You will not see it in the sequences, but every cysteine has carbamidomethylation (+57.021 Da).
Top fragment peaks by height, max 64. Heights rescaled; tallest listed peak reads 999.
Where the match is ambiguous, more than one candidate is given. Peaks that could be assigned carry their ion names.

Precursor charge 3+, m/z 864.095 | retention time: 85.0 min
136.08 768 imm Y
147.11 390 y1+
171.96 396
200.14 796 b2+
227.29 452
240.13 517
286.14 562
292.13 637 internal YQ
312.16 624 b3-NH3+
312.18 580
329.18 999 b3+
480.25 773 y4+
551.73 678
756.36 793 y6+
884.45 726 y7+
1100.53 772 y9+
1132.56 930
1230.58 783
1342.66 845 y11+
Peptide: AKELWDTLYQLETDKFEFGEK (0.90)
PTMs: none | Molecular formula: C120H176N26O38 | Backbone bonds with an ion: 8 of 20 | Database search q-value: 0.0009 | Taxon: Mus musculus | Observed mass: 2589.263 Da | Residues whose order the peaks leave open: A1-K2, L4-Q10, L11-E12, T13-D14, F16-E17, F18-E20

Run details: Sample from Mus musculus. The sample: material: soleus muscle fiber sarcoplasm, laser-microdissected; extract: tryptic digest. The digest was prepared with trypsin. For these measurements the instrument was Q Exactive.